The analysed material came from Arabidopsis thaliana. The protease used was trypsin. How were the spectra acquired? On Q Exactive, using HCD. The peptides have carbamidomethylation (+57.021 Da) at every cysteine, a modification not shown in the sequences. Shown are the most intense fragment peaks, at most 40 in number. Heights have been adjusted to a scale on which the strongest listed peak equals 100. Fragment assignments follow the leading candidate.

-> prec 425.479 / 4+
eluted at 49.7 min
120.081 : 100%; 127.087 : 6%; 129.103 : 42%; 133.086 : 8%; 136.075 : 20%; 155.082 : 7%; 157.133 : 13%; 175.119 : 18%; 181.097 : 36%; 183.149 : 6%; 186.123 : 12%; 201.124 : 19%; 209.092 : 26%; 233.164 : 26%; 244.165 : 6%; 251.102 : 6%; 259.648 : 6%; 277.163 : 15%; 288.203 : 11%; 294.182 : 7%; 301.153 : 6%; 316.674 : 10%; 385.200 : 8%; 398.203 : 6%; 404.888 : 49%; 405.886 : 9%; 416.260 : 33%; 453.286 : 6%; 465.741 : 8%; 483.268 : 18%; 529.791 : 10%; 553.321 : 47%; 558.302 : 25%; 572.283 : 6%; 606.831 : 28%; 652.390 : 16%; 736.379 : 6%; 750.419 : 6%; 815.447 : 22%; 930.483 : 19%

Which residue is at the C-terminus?
R, arginine.

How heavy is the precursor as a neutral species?
Take the m/z, subtract 1.00728, multiply what remains by 4, and you get 1697.887 Da.

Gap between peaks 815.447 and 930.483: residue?
The residue mass of aspartate (D) is 115.027, which matches the gap of 115.036.

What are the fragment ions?
* 175.119 = y1
* 288.203 = y2
* 416.260 = y3
* 553.321 = y4
* 277.163 = y4++
* 652.390 = y5
* 815.447 = y6
* 930.483 = y7
* 465.741 = y7++
* 529.791 = y8++
* 558.302 = y9++
* 606.831 = y10++
* 404.888 = y10+++
* 209.092 = b2-H2O
* 127.087 = PG-CO internal
* 155.082 = PG internal
* 186.123 = GK internal
* 301.153 = GKD internal
* 398.203 = PGKD internal
* 120.081 = F immonium
* 136.075 = Y immonium

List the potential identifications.
#1 EPLFPGKDYVHQLR (99%)